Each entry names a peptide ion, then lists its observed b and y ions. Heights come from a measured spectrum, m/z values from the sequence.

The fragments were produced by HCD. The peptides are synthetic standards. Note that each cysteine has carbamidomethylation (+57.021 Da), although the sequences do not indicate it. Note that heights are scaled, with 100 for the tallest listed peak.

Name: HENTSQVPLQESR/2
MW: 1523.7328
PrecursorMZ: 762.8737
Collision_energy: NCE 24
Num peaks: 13
175.119 5 y1
262.151 17 y2
267.109 77 b2
697.290 20 b6
729.389 100 y6
796.358 78 b7
828.457 24 y7
956.516 21 y8
1043.548 19 y9
1144.596 10 y10
1258.639 75 y11
1263.596 10 b11
1387.681 17 y12

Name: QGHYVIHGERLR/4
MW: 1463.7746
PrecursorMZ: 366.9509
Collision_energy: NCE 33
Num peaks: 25
175.119 18 y1
186.087 1 b2
222.656 4 y3++
256.481 17 y6+++
287.177 2 y4++
288.203 6 y2
293.143 1 b5++
294.175 2 y7+++
315.688 47 y5++
323.146 4 b3
381.552 1 y9+++
384.217 100 y6++
427.239 2 y10+++
440.759 48 y7++
444.304 4 y3
446.246 1 y11+++
486.210 2 b4
490.293 24 y8++
571.825 21 y9++
573.347 2 y4
585.278 1 b5
630.368 10 y5
640.355 1 y10++
767.427 3 y6
880.511 1 y7

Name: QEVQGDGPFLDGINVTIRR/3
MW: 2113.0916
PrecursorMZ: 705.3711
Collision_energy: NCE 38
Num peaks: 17
175.119 52 y1
258.108 23 b2
357.177 11 b3
379.735 3 y6++
464.788 98 y8++
522.301 12 y9++
578.844 9 y10++
652.378 7 y11++
700.904 12 y12++
729.415 100 y13++
758.463 4 y6
786.928 4 y14++
815.439 24 y15++
879.468 14 y16++
928.569 14 y8
929.003 11 y17++
1043.596 3 y9

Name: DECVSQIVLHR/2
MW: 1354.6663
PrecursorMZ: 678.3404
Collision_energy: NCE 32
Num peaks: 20
175.119 31 y1
245.077 16 b2
312.178 23 y2
405.107 54 b3
425.262 30 y3
426.756 4 y7++
476.290 1 y8++
504.176 8 b4
524.330 31 y4
556.306 16 y9++
591.208 3 b5
620.827 5 y10++
637.414 24 y5
719.266 3 b6
765.473 22 y6
832.351 5 b7
852.505 100 y7
931.419 2 b8
951.573 28 y8
1111.604 12 y9

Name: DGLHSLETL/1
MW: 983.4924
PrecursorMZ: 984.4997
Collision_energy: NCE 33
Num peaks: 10
132.102 1 y1
233.150 4 y2
286.140 2 b3
423.199 97 b4
510.231 100 b5
562.308 2 y5
623.315 34 b6
699.367 26 y6
752.357 54 b7
853.405 15 b8

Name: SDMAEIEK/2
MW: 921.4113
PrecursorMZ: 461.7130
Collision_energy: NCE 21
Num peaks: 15
147.113 8 y1
203.066 67 b2
276.155 7 y2
334.107 13 b3
360.683 20 y6++
389.239 9 y3
405.144 5 b4
418.197 3 y7++
518.282 22 y4
534.186 4 b5
589.319 63 y5
647.271 2 b6
720.360 100 y6
776.313 2 b7
835.387 12 y7

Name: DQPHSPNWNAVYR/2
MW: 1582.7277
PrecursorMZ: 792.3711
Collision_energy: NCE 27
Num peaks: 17
175.119 4 y1
244.093 14 b2
338.182 2 y2
341.146 2 b3
437.251 1 y3
478.204 11 b4
508.288 2 y4
565.237 20 b5
622.302 12 y10++
670.828 100 y11++
734.858 7 y12++
808.410 2 y6
922.453 2 y7
1019.506 51 y8
1106.538 38 y9
1243.597 6 y10
1340.649 11 y11

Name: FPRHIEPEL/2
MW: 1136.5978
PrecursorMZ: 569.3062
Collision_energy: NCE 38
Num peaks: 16
132.102 10 y1
261.145 10 y2
269.648 8 b4++
326.190 5 b5++
358.197 42 y3
390.711 20 b6++
401.230 29 b3
439.238 16 b7++
503.759 2 b8++
538.288 73 b4
651.373 29 b5
780.415 100 b6
877.468 2 b7
893.484 4 y7
990.537 5 y8
1006.510 6 b8

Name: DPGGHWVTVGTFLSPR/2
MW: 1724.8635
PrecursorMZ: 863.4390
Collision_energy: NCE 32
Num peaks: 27
175.119 4 y1
213.087 2 b2
270.108 1 b3
272.172 11 y2
327.130 2 b4
359.204 9 y3
464.189 23 b5
472.288 5 y4
619.356 7 y5
650.268 16 b6
684.341 1 b13++
700.378 13 y12++
720.404 5 y6
728.888 4 y13++
749.337 10 b7
757.399 6 y14++
777.425 45 y7
805.926 100 y15++
850.384 3 b8
876.494 25 y8
949.453 3 b9
977.541 89 y9
1076.610 91 y10
1262.689 81 y11
1399.748 4 y12
1456.770 2 y13
1513.791 5 y14

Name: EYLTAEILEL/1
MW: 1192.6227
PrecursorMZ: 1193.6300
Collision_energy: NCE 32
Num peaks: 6
293.113 93 b2
406.197 53 b3
507.245 31 b4
578.282 50 b5
707.325 100 b6
820.409 24 b7

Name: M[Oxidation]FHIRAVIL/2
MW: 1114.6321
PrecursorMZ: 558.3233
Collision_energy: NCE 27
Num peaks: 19
132.102 12 y1
245.186 22 y2
295.111 5 b2
351.181 7 b5++
386.700 45 b6++
411.271 25 y7++
432.170 12 b3
436.234 100 b7++
484.806 3 y8++
492.776 65 b8++
545.254 4 b4
571.393 17 y5
684.477 21 y6
701.355 2 b5
772.392 8 b6
821.536 26 y7
871.461 41 b7
968.604 4 y8
984.545 11 b8

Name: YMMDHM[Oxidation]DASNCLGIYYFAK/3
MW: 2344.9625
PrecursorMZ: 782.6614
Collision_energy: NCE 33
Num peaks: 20
147.113 24 y1
183.113 2 y3++
218.150 19 y2
295.111 8 b2
365.218 37 y3
470.654 2 b7++
506.172 3 b8++
528.282 30 y4
606.710 12 b10++
678.237 3 b5
686.725 8 b11++
691.345 47 y5
804.429 14 y6
861.451 100 y7
940.300 11 b7
974.535 27 y8
1011.337 14 b8
1098.369 14 b9
1134.565 5 y9
1212.412 11 b10